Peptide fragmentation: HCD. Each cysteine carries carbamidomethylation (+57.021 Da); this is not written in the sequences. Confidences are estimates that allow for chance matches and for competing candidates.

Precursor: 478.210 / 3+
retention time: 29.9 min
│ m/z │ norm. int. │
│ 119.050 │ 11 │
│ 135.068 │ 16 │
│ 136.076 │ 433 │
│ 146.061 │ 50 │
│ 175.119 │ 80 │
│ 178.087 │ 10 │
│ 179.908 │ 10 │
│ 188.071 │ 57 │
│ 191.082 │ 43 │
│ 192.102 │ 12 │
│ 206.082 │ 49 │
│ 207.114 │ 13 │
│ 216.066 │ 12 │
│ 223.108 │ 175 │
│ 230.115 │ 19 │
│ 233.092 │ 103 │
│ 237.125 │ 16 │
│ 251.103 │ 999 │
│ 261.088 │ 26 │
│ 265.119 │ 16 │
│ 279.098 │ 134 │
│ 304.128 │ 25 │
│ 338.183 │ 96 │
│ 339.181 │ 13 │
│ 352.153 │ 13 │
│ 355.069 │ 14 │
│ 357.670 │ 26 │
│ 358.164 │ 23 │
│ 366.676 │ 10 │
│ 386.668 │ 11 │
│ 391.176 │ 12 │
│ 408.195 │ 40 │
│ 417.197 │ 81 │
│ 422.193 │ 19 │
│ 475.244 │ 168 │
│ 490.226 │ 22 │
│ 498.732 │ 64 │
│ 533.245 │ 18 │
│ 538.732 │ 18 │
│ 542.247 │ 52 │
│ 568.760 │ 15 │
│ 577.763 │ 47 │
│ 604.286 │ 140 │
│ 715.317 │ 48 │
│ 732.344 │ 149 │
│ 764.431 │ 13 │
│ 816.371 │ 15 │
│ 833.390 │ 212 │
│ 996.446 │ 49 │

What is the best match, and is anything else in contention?
DYASYTQEHYR
Probability correct: 0.99

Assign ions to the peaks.
251.10  a2
136.08  immonium Y
833.39  y6
475.24  y3
732.34  y5
604.29  y4
279.10  b2
338.18  y2
417.20  y6(2+)
175.12  y1
498.73  y7(2+)
542.25  y8(2+)
715.32  y5-NH3
577.76  y9(2+)
408.20  y6-H2O(2+)
261.09  b2-H2O
357.67  y5-H2O(2+)
358.16  y5-NH3(2+)
230.12  internal TQ
533.25  y8-H2O(2+)
237.13  internal YT-CO
265.12  internal YT
568.76  y9-H2O(2+)
816.37  y6-NH3
352.15  internal SYT
366.68  y5(2+)

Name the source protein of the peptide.
Protein-lysine methyltransferase METTL21C (METTL21C, Q5VZV1), residues 62 to 72.

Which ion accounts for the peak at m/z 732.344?
Identity of m/z 732.344: y5 - the last 5 residues (QEHYR), charge 1+.

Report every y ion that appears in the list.
y1, y2, y3, y4, y5, y6, y7, y8 and y9.

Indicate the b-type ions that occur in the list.
b2.